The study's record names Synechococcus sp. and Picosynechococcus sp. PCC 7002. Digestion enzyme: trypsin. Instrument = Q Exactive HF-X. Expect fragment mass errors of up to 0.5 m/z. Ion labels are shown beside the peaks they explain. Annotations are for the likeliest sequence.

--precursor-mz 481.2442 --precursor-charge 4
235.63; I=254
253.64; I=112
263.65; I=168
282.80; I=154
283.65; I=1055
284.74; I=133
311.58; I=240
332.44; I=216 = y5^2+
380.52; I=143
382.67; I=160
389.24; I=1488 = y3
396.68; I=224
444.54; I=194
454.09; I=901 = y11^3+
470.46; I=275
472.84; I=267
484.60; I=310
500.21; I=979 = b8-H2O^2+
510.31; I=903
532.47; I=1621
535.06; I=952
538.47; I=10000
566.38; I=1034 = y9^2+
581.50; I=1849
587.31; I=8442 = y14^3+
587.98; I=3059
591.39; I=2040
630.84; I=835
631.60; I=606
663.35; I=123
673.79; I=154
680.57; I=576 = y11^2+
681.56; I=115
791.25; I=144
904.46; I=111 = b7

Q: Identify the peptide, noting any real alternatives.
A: YFDHVEIIELHHNQK
ID confidence: firm

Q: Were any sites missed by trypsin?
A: None.

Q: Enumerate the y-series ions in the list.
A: y3, y5, y9, y11 and y14.

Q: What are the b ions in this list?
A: b7.